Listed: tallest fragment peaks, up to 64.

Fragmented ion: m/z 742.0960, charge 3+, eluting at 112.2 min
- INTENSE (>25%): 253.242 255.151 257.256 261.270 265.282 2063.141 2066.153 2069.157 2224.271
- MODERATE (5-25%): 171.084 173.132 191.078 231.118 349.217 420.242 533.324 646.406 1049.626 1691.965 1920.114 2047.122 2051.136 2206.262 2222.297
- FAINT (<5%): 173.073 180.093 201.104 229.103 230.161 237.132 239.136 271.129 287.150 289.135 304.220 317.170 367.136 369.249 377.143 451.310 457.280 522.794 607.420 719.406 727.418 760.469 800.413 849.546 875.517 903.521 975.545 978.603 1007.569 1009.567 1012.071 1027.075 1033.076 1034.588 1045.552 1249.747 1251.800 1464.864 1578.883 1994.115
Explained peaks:
607.420 → y2 +K(+304.21)R
304.220 → y2(2+)
849.546 → y4 +LE
978.603 → y5 +E
1049.626 → y6 +A
1249.747 → y8 +SL
1578.883 → y11 +NNT
1691.965 → y12 +I
420.242 → b1 +(+304.21)-D
533.324 → b2 +I
646.406 → b3 +I
975.545 → b6 +NNT
1045.552 → b7-NH3
2224.271 → precursor
Shortlist:
1) (+304.21)-DIINNTSLAELEK(+304.21)R 90%
Molecular formula: C84[13C]14H168N22[15N]4O31 | Precursor mass error: -2.6 ppm | Neutral mass: 2223.266 Da | Order not shown by the fragments: N4-T6, S7-L8, L11-E12, K13-R14

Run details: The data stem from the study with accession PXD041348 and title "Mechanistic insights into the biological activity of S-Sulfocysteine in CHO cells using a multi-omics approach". Sample species: Cricetulus griseus. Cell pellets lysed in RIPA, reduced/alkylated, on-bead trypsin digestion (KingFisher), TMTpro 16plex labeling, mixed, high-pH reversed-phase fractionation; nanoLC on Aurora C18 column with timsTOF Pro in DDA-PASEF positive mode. The sample: run type: fraction series; strain: CHO-K1 GS; material: cells; extract: tryptic peptides, high pH reversed-phase fraction; fraction: fraction 3. The proteins underwent trypsin digestion. These spectra were measured on timsTOF Pro.